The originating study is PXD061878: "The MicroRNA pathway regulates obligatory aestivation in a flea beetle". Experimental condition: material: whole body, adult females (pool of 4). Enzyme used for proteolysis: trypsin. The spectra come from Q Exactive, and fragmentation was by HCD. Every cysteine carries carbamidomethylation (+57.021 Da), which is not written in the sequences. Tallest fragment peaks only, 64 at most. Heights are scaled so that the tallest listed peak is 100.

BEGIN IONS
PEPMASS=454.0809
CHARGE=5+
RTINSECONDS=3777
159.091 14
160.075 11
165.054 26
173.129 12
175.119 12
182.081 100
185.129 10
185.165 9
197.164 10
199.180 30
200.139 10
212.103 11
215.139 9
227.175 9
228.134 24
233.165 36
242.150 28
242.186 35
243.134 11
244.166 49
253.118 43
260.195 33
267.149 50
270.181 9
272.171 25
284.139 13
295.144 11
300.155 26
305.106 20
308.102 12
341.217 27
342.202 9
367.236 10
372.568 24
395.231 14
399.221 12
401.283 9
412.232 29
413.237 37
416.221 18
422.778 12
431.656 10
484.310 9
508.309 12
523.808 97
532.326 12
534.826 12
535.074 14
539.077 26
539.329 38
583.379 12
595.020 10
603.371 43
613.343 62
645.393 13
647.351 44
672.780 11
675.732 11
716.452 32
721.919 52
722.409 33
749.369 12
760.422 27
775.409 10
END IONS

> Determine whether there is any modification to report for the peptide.
No reportable modification.

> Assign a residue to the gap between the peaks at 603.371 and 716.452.
Gap 113.081: leucine or isoleucine (L/I), residue mass 113.084.

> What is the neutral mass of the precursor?
Multiplying (m/z − 1.00728) by 5 gives a neutral mass of 2265.368 Da.

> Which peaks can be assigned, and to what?
y2 at 260.195, y5 at 603.371, y6 at 716.452, y7²⁺ at 422.778, y9²⁺ at 523.808, y12²⁺ at 721.919, y15³⁺ at 595.020, y17³⁺ at 675.732, b2 at 242.186, b4 at 484.310, b5 at 583.379, b11-H2O²⁺ at 645.393, internal IEV at 342.202, internal KPW at 412.232, imm(W) at 159.091

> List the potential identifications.
IKIEVIKPWISDKLTEILK
Probability: 99%
Runners-up: none